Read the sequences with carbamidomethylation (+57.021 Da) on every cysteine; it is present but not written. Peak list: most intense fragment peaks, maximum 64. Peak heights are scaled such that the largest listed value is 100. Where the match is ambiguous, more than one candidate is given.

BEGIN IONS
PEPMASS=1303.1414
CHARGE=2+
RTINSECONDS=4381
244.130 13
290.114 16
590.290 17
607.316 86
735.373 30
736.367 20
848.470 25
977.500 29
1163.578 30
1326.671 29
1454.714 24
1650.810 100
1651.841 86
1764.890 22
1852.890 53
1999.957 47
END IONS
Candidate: YSGVSLFSNPVQYWEIQPSTFR - probable
Modifications: none
Formula: C122H173N29O35
Protein's organism: Homo sapiens
Precursor neutral mass: 2604.268 Da
Cleavage: one end was not made by the enzyme
Marked peaks: internal-SGV at 244.13, b3-H2O at 290.11, y5-NH3 at 590.29, b6 at 607.32, y6 at 735.37, b7-H2O at 736.37, y7 at 848.47, y8 at 977.50, y9 at 1163.58, y10 at 1326.67, y11 at 1454.71, y13 at 1650.81, y14 at 1764.89, b16-H2O at 1852.89

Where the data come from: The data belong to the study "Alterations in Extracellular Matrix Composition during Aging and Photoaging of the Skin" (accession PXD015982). Species of origin: Homo sapiens. Experimental condition: material: skin, hip. The proteins were cleaved with trypsin. These spectra were measured on LTQ Orbitrap Velos.